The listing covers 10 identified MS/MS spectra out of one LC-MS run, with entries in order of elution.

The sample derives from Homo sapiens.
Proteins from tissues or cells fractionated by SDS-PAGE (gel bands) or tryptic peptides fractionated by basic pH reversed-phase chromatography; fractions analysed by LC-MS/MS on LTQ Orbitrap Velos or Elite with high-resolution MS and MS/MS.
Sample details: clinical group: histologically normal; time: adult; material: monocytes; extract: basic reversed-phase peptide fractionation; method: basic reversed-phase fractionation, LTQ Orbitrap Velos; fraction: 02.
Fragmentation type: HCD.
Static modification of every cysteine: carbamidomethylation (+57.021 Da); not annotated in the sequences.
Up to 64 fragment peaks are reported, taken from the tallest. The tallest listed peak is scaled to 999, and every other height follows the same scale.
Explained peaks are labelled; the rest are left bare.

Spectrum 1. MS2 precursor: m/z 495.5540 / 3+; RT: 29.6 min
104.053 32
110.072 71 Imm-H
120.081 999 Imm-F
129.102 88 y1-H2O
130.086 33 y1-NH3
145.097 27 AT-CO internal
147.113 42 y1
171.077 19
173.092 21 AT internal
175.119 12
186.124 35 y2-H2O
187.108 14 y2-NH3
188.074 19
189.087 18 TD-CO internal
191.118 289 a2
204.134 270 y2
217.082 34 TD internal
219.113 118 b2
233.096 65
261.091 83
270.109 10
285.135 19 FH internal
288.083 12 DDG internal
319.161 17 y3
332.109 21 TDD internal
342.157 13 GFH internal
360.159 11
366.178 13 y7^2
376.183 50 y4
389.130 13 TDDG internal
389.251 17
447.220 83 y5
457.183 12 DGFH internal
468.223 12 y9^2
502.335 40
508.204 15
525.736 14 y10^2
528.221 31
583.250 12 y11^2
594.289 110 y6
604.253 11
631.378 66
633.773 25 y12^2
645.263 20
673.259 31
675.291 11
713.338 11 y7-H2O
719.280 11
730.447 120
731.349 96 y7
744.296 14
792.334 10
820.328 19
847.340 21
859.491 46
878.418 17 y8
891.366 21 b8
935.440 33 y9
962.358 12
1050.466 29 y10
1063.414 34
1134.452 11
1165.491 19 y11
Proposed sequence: FATDDGFHFAGDGK, probability 99%

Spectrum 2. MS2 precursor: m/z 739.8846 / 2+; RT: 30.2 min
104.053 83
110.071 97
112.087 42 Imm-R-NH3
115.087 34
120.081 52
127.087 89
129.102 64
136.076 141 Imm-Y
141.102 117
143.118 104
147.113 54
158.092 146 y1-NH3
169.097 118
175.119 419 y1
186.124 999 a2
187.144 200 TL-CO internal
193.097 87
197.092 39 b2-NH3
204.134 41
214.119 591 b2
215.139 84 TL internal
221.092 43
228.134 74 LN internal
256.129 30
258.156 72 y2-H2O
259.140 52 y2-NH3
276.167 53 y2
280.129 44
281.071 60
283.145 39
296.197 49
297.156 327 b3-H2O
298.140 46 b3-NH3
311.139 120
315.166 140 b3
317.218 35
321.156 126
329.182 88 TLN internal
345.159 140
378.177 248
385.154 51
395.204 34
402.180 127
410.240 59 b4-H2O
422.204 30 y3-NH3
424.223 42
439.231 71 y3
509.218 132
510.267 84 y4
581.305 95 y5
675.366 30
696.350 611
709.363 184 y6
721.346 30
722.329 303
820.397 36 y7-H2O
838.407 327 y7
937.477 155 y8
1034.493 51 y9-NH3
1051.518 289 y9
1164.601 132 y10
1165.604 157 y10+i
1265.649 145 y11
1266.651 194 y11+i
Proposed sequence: NVTLNVEQAAYTR, probability 99%

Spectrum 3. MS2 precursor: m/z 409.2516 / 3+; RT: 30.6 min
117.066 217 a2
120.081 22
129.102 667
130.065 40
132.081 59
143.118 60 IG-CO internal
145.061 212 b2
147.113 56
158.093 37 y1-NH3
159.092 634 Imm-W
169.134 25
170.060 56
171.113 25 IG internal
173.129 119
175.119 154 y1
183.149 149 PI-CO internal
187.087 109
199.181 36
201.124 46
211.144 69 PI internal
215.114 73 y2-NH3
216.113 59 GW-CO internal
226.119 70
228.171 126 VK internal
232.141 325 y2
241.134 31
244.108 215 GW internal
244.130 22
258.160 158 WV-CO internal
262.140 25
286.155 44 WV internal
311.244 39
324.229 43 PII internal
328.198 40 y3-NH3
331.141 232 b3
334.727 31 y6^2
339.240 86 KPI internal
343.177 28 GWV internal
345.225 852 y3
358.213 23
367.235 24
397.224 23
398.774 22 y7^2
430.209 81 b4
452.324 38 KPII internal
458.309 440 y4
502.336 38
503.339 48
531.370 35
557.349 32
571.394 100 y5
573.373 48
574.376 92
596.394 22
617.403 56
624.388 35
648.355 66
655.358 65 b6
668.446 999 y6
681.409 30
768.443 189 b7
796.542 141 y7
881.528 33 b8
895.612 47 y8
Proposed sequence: SGWVKPIIIGR, probability 99%

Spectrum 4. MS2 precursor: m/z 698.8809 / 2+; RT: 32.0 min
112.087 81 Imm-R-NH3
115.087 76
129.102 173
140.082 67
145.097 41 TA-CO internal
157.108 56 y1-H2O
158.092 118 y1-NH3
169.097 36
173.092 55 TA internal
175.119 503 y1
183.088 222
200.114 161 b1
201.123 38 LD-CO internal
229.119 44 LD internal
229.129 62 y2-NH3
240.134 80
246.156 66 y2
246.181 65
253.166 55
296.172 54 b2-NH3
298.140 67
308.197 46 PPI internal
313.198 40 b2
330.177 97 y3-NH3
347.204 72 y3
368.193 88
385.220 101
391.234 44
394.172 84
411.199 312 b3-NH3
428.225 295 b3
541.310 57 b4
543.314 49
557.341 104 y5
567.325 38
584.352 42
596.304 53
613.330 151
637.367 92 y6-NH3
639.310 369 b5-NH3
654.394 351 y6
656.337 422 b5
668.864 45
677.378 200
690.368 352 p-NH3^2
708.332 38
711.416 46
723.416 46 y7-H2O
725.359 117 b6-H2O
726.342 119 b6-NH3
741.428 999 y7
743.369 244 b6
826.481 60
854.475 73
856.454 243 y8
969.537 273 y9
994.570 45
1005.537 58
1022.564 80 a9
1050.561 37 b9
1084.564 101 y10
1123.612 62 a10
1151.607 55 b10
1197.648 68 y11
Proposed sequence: (carb)-RLDIDSPPITAR, probability 99%

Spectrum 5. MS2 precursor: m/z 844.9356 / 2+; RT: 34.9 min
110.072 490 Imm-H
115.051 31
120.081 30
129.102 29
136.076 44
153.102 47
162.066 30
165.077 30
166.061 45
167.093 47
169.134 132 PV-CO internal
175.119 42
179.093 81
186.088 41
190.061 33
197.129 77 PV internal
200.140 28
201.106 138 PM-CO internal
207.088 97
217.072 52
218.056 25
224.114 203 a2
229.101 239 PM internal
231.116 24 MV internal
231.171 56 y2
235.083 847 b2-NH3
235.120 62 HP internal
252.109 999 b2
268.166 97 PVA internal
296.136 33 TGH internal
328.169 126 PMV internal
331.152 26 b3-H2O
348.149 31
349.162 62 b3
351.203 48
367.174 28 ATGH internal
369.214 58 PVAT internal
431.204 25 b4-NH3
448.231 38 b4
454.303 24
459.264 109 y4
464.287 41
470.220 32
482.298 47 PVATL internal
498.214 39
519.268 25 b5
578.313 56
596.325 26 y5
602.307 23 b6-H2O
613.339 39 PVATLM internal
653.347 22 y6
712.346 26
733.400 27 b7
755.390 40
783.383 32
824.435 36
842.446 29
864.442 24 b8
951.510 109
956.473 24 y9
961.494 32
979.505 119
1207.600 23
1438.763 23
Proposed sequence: NHPVATLMATGHPMVI, probability 99%

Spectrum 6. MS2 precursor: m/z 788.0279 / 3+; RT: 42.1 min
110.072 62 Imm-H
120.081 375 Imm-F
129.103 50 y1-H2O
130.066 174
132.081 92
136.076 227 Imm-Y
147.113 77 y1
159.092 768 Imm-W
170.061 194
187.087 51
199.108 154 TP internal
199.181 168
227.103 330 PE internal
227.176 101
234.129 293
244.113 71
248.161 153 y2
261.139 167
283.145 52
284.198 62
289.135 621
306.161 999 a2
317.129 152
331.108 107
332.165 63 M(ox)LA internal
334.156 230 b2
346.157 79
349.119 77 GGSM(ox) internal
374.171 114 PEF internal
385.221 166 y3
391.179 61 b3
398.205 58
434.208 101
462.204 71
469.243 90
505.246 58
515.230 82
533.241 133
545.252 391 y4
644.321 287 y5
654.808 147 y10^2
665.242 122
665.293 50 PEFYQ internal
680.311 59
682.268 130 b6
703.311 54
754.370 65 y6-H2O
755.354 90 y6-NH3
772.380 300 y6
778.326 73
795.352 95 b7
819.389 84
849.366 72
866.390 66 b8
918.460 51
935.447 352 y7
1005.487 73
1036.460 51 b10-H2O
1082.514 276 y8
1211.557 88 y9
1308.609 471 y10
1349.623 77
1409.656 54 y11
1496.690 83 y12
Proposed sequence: WFGGSM(ox)LASTPEFYQVCHTK, probability 99%

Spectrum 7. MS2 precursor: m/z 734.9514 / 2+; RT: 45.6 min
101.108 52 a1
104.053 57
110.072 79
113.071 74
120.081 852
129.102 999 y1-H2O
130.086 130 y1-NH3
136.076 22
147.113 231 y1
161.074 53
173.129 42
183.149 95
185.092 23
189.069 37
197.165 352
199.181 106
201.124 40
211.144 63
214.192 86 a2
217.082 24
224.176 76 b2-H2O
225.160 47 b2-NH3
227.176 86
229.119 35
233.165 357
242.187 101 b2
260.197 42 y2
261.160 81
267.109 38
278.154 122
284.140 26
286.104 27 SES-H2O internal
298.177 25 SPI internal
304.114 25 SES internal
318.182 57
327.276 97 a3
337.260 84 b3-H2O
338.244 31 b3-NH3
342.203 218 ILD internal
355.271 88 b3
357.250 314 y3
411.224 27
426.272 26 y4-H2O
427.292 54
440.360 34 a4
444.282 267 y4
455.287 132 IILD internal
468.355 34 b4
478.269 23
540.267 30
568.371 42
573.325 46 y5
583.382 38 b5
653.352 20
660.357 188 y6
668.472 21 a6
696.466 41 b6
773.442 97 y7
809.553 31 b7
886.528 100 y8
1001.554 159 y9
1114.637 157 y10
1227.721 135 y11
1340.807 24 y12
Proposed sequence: KIILDLISESPIK, probability 99%

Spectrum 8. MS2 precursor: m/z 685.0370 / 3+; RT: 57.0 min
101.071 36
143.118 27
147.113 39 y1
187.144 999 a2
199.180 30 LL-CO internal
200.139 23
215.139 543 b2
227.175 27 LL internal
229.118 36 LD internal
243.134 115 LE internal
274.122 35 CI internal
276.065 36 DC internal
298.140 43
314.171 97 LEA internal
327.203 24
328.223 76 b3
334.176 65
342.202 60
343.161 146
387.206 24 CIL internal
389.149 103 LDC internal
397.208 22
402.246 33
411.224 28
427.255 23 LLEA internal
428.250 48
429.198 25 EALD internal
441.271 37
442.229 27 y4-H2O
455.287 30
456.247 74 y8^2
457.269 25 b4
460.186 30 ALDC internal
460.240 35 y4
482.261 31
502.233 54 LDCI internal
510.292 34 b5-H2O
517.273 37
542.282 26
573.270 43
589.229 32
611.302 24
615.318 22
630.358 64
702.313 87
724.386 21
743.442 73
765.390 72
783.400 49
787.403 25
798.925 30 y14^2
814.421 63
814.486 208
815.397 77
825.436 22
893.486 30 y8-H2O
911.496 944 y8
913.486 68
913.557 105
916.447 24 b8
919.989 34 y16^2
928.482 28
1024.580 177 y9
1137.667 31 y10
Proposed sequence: TLLEALDCILPPTRPTDK, probability 90%

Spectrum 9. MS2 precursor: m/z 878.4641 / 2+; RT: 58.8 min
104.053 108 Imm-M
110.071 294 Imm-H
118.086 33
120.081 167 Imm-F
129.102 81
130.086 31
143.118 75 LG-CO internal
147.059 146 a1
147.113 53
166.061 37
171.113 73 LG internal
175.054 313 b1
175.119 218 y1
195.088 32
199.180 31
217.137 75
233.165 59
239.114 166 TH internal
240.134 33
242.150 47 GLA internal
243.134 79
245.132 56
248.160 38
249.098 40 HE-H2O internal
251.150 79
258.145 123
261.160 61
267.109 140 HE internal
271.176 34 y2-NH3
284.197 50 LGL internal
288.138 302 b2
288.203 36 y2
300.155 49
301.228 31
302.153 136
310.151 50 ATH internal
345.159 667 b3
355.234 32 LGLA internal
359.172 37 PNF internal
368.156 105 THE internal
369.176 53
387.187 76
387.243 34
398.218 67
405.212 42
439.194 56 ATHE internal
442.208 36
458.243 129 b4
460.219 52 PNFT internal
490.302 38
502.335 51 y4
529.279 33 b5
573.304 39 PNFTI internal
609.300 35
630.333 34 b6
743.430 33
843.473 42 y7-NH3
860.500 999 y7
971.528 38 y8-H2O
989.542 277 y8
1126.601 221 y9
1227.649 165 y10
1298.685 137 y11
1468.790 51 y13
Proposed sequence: (carb)-MLGLATHEPNFTIIR, probability 99%

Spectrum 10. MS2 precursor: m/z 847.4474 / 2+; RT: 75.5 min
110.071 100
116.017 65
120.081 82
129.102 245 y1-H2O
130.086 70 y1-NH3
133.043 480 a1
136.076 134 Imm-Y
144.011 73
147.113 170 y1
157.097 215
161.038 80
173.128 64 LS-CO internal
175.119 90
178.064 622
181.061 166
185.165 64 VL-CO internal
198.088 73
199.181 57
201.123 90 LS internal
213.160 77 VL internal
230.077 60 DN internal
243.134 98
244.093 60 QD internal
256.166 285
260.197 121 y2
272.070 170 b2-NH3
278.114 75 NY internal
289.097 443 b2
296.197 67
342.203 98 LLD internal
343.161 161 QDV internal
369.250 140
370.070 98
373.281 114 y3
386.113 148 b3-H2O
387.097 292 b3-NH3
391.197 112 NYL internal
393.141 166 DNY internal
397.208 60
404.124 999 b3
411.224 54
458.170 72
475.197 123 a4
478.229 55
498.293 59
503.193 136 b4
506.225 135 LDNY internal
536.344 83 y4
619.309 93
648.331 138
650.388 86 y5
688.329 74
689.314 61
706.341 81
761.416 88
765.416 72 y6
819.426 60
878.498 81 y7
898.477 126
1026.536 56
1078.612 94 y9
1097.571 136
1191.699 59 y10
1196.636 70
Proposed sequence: CQDVLSLLDNYLIK, probability 99%